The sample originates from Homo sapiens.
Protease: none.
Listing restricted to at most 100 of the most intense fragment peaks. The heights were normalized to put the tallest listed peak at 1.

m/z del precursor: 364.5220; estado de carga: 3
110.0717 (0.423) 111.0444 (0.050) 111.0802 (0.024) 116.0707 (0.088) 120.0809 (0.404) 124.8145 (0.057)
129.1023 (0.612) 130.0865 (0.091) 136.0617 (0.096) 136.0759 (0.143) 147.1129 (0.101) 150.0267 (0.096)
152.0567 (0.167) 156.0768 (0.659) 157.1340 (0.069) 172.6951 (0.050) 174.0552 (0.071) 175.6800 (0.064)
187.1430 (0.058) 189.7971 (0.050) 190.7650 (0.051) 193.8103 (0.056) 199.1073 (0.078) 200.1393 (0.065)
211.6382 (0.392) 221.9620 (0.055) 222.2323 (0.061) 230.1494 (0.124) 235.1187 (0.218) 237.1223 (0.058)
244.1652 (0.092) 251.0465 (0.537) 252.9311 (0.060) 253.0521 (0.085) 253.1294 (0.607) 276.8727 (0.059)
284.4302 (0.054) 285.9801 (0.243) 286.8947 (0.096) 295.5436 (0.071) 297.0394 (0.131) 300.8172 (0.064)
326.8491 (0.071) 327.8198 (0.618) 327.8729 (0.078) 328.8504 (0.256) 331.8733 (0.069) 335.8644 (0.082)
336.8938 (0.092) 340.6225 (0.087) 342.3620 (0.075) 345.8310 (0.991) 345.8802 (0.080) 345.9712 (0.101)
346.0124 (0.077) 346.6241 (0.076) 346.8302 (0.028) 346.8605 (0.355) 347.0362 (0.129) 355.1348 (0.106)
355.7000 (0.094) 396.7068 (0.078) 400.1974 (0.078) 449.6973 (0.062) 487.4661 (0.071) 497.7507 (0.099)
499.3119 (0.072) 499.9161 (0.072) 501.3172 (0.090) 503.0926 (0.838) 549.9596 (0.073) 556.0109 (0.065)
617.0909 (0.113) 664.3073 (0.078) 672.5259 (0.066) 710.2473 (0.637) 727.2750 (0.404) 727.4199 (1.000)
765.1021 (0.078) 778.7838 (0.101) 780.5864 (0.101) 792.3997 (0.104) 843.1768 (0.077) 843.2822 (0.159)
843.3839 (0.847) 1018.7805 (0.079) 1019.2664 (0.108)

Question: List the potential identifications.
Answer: PTTKTYFPH - 99%

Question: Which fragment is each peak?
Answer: 110.0717 [H immonium], 120.0809 [F immonium], 136.0759 [Y immonium], 156.0768 [y1], 199.1073 [b2], 235.1187 [y2-H2O], 253.1294 [y2], 396.7068 [y6++], 400.1974 [y3], 497.7507 [y8++], 664.3073 [y5], 792.3997 [y6]

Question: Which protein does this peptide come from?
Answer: Hemoglobin subunit alpha (HBA1, P69905), residues 38 to 46; number of other genes with the same peptide: 1.

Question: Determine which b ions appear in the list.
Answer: b2.